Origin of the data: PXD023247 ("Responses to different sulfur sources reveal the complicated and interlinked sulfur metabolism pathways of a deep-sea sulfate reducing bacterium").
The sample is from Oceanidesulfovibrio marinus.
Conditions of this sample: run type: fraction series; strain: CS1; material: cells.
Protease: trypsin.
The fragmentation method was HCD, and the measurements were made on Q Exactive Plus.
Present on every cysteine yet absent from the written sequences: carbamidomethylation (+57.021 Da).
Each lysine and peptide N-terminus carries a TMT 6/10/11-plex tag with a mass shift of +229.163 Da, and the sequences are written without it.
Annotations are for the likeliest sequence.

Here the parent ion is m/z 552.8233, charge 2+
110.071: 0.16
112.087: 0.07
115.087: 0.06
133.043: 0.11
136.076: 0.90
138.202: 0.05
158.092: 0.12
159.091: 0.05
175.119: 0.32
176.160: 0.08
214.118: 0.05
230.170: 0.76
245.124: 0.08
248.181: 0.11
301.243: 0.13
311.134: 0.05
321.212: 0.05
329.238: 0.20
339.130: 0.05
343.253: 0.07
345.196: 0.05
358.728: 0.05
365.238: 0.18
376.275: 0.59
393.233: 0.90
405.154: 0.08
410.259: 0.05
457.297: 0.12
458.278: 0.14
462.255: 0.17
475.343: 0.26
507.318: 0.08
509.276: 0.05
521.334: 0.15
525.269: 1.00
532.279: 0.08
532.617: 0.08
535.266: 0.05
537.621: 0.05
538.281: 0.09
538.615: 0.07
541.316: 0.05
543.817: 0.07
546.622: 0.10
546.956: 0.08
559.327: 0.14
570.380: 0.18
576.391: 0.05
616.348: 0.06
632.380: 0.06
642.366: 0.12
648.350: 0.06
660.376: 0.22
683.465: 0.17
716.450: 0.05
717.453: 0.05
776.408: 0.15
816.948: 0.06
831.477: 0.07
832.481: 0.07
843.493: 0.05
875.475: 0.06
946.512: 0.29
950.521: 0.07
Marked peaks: immonium R-NH3 = 112.09; immonium C(cam) = 133.04; y1-NH3 = 158.09; y1 = 175.12; whole tag = 230.17; y2-NH3 = 245.12; a1 = 301.24; b1 = 329.24; y3-NH3 = 405.15; b2 = 457.30; y4 = 535.27; precursor-H2O^2 = 543.82; b3 = 570.38; y5 = 648.35; b4 = 683.47; y6 = 776.41; b5 = 843.49
Peptide: VQILCSR (confidence 99%)
Share of listed intensity explained: 27% | Cleavages seen: 6 of 6 | Protein match: Serine hydroxymethyltransferase (glyA, A0ABX6NLR3) | Organism: Oceanidesulfovibrio marinus | Order taken from the database: none